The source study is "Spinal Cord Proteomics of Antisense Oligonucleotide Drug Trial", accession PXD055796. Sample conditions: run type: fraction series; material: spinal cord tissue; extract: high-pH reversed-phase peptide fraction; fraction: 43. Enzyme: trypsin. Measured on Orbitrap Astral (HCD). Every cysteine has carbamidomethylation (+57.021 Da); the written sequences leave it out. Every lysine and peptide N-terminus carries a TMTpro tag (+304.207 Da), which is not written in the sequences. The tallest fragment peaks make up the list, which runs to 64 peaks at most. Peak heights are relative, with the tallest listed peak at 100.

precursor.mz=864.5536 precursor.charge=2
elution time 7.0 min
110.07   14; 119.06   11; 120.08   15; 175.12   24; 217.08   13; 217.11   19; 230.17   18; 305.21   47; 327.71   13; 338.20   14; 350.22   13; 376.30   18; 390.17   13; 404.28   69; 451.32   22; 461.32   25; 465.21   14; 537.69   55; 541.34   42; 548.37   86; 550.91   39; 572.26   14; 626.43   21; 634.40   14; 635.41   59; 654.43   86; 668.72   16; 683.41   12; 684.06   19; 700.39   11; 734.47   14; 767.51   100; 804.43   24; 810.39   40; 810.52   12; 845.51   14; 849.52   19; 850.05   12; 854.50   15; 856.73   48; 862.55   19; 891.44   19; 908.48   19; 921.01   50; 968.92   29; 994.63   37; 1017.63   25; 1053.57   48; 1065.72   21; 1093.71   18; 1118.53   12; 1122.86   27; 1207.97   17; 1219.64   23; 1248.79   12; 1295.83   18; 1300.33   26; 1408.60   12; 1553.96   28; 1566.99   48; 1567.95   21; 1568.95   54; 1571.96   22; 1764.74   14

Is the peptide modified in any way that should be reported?
Negative.

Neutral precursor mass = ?
The calculation (m/z − 1.00728) × 2 returns 1727.093 Da.

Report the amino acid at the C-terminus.
The residue is lysine (K).

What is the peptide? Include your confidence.
VHLIVQVSPK 99%

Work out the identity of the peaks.
110.07 Imm-H, 305.21 whole tag, 404.28 b1, 451.32 y1, 541.34 b2, 548.37 y2, 626.43 a3, 635.41 y3, 654.43 b3, 734.47 y4, 767.51 b4, 845.51 y5-NH3, 862.55 y5, 994.63 b6, 1065.72 a7, 1093.71 b7

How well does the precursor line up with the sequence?
-1.6 ppm, based on a calculated m/z of 864.5550.

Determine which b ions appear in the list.
b1, b2, b3, b4, b6 and b7.

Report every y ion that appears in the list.
y1, y2, y3, y4 and y5.

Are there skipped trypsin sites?
There are none.